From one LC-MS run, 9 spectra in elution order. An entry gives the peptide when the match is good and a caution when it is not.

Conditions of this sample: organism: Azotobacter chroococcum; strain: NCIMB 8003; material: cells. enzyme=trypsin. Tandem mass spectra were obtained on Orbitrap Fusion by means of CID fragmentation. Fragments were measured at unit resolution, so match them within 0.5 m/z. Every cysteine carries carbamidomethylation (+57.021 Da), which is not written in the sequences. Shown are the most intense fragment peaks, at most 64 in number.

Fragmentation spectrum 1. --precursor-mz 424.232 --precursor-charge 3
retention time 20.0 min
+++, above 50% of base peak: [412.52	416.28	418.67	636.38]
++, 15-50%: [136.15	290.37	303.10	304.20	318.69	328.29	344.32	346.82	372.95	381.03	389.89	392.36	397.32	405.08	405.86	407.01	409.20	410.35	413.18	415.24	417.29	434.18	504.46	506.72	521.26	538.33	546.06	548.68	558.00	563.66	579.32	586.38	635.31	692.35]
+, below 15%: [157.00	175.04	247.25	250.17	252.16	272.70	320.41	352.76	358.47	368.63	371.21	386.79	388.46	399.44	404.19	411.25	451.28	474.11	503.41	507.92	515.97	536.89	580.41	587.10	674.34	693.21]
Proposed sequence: RYNSNGYIKR
Estimated confidence: near certain
Modified residues: none; Elemental formula: C55H87N19O16; Intensity explained: 37%; Backbone bonds with an ion: 8 of 9; Order not shown by the fragments: Y2-N3
Matched peaks: imm. Y at 136.15, y1 at 175.04, y2 at 303.10, y5^2+ at 318.69, b6^2+ at 346.82, y3 at 416.28, y3 iso1 at 417.29, b3 at 434.18, b4 at 521.26, y9^2+ at 558.00, y4 at 579.32, y4 iso1 at 580.41, b5 at 635.31, y5 at 636.38, b6 at 692.35, b6 iso1 at 693.21

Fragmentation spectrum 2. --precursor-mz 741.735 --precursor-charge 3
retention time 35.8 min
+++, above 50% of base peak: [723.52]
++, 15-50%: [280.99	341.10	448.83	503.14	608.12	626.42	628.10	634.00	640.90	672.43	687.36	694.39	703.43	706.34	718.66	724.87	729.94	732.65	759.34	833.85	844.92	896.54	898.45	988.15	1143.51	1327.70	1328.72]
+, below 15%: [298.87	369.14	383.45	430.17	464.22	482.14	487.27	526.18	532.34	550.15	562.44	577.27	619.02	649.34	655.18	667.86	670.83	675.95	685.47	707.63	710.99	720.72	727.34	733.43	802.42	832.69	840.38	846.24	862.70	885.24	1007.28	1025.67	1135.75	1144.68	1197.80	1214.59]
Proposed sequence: SGNATILRGGSEAIHSNQAIAR
Estimated confidence: very likely
Modified residues: none; Elemental formula: C91H155N33O32; Intensity explained: 32%; Backbone bonds with an ion: 9 of 21; Order not shown by the fragments: S1-I6, L7-G10, S11-E12, A19-R22
Matched peaks: y4 at 430.17, y8^2+ at 448.83, b10^2+ at 464.22, b6-H2O at 526.18, b13^2+ at 608.12, y6 at 672.43, b15^2+ at 732.65, y7 at 759.34, b17^2+ at 833.85, y16^2+ at 840.38, y8 at 896.54, b12 at 1143.51, b12 iso1 at 1144.68, b13 at 1214.59, b14 at 1327.70, b14 iso1 at 1328.72

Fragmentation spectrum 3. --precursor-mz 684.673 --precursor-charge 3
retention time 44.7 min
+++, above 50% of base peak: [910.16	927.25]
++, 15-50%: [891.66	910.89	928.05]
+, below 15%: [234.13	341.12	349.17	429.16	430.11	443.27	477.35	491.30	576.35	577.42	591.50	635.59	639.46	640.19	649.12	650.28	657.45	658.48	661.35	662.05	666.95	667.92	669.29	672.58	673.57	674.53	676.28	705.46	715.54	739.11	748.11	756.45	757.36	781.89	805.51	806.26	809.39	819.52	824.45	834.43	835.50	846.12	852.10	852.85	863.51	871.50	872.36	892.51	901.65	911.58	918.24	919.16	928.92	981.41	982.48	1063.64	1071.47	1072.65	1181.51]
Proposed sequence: AKAGDDVVDAEFEEVKDSK
Estimated confidence: near certain
Modified residues: none; Elemental formula: C87H138N22O35; Intensity explained: 59%; Backbone bonds with an ion: 15 of 18; Order not shown by the fragments: G4-D5, A10-E11, S18-K19
Matched peaks: y2 at 234.13, y3 at 349.17, b5 at 443.27, y4 at 477.35, y5 at 576.35, y5 iso1 at 577.42, y10^2+ at 591.50, b7 at 657.45, y18^3+ at 661.35, y6 at 705.46, y13^2+ at 748.11, b8 at 756.45, b8 iso1 at 757.36, y14^2+ at 805.51, y7 at 834.43, y7 iso1 at 835.50, b16^2+ at 852.10, b9 at 871.50, b9 iso1 at 872.36, y16^2+ at 891.66, b17^2+ at 910.16, y17^2+ at 927.25, y8 at 981.41, y8 iso1 at 982.48, b11 at 1071.47, y10 at 1181.51

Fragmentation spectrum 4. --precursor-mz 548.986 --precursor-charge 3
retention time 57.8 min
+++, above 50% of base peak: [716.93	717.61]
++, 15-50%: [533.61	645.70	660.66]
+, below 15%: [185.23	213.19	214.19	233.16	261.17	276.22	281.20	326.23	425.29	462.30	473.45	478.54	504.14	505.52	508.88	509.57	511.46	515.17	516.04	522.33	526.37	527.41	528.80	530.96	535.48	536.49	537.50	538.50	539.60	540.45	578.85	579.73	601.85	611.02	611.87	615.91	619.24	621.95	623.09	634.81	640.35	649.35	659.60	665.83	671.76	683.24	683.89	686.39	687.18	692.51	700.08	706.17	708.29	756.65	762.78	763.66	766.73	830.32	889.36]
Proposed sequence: LVIVEDFAVDAPKTK
Estimated confidence: very likely
Modified residues: none; Elemental formula: C76H125N17O23; Intensity explained: 40%; Backbone bonds with an ion: 4 of 14; Order not shown by the fragments: E5-K15
Matched peaks: a2 at 185.23, b2 at 213.19, b3 at 326.23, y13^3+ at 478.54, y11-H2O^2+ at 601.85, y11^2+ at 611.02, y12^2+ at 660.66, y13^2+ at 716.93, y14^2+ at 766.73

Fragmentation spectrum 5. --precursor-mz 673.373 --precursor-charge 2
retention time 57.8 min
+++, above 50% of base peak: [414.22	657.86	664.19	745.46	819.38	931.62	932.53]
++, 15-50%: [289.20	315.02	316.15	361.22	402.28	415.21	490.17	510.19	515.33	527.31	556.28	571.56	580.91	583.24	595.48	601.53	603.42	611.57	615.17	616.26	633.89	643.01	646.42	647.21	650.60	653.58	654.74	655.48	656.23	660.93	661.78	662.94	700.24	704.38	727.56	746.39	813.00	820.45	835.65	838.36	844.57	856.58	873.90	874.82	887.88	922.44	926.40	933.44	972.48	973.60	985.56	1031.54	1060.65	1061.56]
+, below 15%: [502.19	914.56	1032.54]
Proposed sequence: VGEESVETILAAK
Estimated confidence: toss-up
Lower-ranked matches: VGEESVETIIAAK [toss-up]
Matched peaks (best match): y3 at 289.20, y4 at 402.28, b4 at 415.21, b5 at 502.19, y5 at 515.33, b6-H2O at 583.24, y11^2+ at 595.48, y6 at 616.26, parent-H2O^2+ at 664.19, y7 at 745.46, y7 iso1 at 746.39, y8 at 844.57, y9-NH3 at 914.56, b9-H2O at 926.40, y9 at 931.62, y10 at 1060.65, y10 iso1 at 1061.56

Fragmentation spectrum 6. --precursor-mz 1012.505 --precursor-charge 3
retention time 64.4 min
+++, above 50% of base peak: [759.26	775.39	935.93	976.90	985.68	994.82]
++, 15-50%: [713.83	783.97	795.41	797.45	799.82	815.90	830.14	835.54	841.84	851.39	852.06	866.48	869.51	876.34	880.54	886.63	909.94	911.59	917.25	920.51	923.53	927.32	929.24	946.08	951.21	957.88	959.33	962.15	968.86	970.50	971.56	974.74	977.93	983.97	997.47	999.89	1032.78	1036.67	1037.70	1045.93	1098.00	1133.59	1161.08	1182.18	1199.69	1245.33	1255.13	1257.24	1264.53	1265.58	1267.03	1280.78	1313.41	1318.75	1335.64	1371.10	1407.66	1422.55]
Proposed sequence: LGHTFERCDESIALAAMYTANHFPGVK
Estimated confidence: very likely
Modified residues: only the fixed ones; Elemental formula: C134H203N37O40S2; Intensity explained: 19%; Backbone bonds with an ion: 8 of 26; Order not shown by the fragments: L1-R7, C8-A13, L14-A15, A20-F23, P24-K27
Matched peaks: b13^2+ at 759.26, y8-H2O or b15^2+ at 851.39, y8 at 869.51, b16^2+ at 886.63, y9 at 970.50, y20^2+ at 1098.00, y10 at 1133.59, b22^2+ or b10 at 1245.33, y11 at 1264.53, y11 iso1 at 1265.58, b23^2+ at 1318.75, y12 at 1335.64

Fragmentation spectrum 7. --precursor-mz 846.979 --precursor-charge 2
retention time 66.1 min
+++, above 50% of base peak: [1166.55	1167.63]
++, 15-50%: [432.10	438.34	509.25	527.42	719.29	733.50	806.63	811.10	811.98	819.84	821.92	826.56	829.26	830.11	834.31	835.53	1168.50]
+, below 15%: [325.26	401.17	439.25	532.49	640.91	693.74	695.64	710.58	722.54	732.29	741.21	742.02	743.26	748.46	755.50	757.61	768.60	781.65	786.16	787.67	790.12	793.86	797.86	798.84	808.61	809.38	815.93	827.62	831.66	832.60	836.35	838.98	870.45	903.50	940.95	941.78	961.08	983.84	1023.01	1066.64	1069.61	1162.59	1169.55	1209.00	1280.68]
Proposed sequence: ASLAALPAQLEQVEPR
Estimated confidence: very likely
Modified residues: none; Elemental formula: C74H125N21O24; Intensity explained: 27%; Backbone bonds with an ion: 4 of 15; Order not shown by the fragments: A1-L6, A8-Q9, L10-V13, E14-R16
Matched peaks: b4-H2O at 325.26, y3 at 401.17, b6-H2O at 509.25, b6 at 527.42, y7 at 870.45, y9 at 1069.61, y10 at 1166.55, y10 iso1 at 1167.63

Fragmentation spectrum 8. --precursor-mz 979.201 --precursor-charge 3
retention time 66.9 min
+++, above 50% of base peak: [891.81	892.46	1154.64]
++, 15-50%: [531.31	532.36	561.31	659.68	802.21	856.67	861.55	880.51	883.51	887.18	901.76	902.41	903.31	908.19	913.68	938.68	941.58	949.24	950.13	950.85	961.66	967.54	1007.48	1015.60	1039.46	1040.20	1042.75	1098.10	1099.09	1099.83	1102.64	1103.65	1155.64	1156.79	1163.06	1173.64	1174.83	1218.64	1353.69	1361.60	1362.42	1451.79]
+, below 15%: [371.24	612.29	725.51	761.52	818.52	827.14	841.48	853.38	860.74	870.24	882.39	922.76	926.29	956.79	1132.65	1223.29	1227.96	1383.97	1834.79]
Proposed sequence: ISLGIKQLADDPFSNYASLNEKGSIVR
Estimated confidence: near certain
Modified residues: none; Elemental formula: C130H211N35O42; Intensity explained: 36%; Backbone bonds with an ion: 11 of 26; Order not shown by the fragments: S2-G4, I5-K6, Q7-L8, A9-D10, P12-Y16, N20-K22, G23-R27
Matched peaks: b4 at 371.24, y5 at 531.31, b6 at 612.29, b8 at 853.38, y16^2+ at 891.81, y8 at 902.41, y26^3+ at 941.58, y17^2+ at 949.24, y9 at 1015.60, b10 at 1039.46, y10 at 1102.64, b11 at 1154.64, b11 iso1 at 1155.64, y21^2+ at 1163.06, y11 at 1173.64, y11 iso1 at 1174.83

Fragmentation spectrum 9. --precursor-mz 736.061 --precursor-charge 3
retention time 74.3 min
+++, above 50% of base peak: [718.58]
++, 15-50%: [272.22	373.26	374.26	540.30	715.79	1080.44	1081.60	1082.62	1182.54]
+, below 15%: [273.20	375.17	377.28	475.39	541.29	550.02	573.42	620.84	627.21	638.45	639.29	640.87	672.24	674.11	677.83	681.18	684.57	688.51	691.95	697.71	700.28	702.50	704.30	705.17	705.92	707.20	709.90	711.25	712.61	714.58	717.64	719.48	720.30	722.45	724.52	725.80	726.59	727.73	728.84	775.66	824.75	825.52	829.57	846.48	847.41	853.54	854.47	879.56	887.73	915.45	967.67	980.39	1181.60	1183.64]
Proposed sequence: TQGM[Oxidation]ELGLPTPVIITVYSDR
Estimated confidence: very likely
Modified residues: oxidation on M4; Elemental formula: C97H160N24O32S; Intensity explained: 15%; Backbone bonds with an ion: 6 of 19; Order not shown by the fragments: T1-L8, P9-V12, I14-T15, S18-R20
Matched peaks: y2-H2O at 272.22, y3 at 377.28, y4 at 540.30, y4 iso1 at 541.29, b12^2+ at 620.84, y5 at 639.29, y12^2+ at 681.18, y13-H2O^2+ or y13-NH3^2+ at 728.84, b8 at 846.48, b8 iso1 at 847.41, y7 at 853.54